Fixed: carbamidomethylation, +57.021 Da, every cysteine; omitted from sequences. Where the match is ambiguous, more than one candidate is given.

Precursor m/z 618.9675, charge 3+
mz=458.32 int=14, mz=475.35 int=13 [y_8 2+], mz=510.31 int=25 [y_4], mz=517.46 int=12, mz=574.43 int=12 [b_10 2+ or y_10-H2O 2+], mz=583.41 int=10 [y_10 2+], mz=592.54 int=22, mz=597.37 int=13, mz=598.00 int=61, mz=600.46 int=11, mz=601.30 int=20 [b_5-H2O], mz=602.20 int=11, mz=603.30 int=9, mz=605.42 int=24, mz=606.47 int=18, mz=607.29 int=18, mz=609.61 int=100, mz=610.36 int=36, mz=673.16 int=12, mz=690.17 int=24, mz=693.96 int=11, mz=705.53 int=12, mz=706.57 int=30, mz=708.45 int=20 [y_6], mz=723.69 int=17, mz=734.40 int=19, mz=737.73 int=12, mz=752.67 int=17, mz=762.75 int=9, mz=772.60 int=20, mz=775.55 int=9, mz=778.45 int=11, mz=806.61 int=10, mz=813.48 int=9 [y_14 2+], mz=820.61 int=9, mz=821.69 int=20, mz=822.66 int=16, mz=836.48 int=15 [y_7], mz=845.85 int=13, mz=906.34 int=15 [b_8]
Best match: NDQFNASELQVVESFK
Assignment confidence: 90%
Modifications: none
Formula: C81H123N21O29
Precursor mass error: +0.6 ppm
Bond coverage: 6 of 15
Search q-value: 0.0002
Observed mass: 1853.881 Da

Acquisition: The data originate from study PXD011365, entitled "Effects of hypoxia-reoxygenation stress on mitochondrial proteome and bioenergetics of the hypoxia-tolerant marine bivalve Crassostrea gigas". Biological source: Magallana gigas. Recorded for this sample: material: gill mitochondria; extract: phosphoprotein-enriched mitochondrial proteins. The protease here was trypsin. The fragment scans are low resolution (about ±0.5 m/z).